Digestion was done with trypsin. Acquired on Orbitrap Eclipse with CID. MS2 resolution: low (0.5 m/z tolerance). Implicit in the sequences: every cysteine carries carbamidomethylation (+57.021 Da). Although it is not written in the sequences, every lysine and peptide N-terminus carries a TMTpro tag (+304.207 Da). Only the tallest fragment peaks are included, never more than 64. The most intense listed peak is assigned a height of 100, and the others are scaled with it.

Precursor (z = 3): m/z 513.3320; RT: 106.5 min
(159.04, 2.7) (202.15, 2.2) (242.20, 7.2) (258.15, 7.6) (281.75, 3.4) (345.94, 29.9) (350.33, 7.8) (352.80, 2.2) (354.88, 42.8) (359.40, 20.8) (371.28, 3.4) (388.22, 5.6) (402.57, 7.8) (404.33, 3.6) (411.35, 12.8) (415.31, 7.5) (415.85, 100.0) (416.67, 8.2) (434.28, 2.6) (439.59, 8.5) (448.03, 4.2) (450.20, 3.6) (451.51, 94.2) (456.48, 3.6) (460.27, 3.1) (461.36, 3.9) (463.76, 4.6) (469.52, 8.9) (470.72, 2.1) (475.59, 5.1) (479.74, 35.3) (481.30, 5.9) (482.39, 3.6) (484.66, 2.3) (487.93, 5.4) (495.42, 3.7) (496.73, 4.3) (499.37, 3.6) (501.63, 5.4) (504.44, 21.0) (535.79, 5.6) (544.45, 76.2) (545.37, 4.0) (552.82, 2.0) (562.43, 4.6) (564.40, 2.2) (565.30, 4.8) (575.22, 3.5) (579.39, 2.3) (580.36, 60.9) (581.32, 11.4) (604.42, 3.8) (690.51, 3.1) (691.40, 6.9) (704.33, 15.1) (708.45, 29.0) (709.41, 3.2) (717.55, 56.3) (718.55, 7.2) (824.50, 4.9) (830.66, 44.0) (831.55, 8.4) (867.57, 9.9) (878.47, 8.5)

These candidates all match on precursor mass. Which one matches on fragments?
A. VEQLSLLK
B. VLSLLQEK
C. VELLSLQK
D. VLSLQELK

Answer: B
Matches among the b and y ions: 4 for A, 9 for B, 3 for C and 6 for D.

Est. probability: 0.99
Interpreted peaks: b5++ (415.85), y1 (451.51), b7++ (544.45), y2 (580.36), b4 (717.55), b5 (830.66), y3++ (354.88), b6++ (479.74), y3 (708.45), b4++ (359.40), y4++ (411.35), y2 13C (581.32), b5 13C (831.55), b4 13C (718.55), y3-NH3 (691.40), y2-H2O (562.43), b3 (604.42), b2-H2O (499.37), b1 (404.33), y3 13C (709.41), y3-H2O (690.51)